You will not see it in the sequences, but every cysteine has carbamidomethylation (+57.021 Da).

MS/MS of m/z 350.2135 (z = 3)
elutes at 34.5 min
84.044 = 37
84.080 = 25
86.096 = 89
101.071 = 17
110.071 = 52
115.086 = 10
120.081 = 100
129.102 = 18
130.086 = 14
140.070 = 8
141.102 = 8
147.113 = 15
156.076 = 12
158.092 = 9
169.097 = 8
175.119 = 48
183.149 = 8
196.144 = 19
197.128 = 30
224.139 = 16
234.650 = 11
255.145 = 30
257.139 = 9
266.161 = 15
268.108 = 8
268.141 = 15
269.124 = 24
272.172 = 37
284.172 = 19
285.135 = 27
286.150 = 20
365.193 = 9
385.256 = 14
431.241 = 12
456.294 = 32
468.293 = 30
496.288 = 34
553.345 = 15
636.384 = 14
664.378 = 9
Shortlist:
#1 ERPLPALPR (prob. 0.99)
Chemical formula: C47H81N15O12
Intensity explained: 52%
Bonds covered: 6 of 8
Protein's organism: Toxoplasma gondii
Observed mass: 1047.619 Da
Residues whose order the peaks leave open: E1-R2, P3-L4
Peak labels: 86.096 [immonium L/I], 175.119 [y1], 272.172 [y2], 84.044 [immonium E-H2O], 496.288 [b4], 456.294 [y4], 255.145 [y2-NH3], 468.293 [a4], 269.124 [b2-NH3], 286.150 [b2], 268.141 [b2-H2O], 553.345 [y5], 385.256 [y3], 636.384 [a6], 365.193 [b3-H2O], 158.092 [y1-NH3], 664.378 [b6], 169.097 [internal PA], 141.102 [internal PA-CO]

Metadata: In terms of species, the sample is from Toxoplasma gondii ME49. Experimental condition: strain: ME49; extract: in-gel tryptic digest. Enzyme used for proteolysis: trypsin. Spectra were acquired on Orbitrap Eclipse.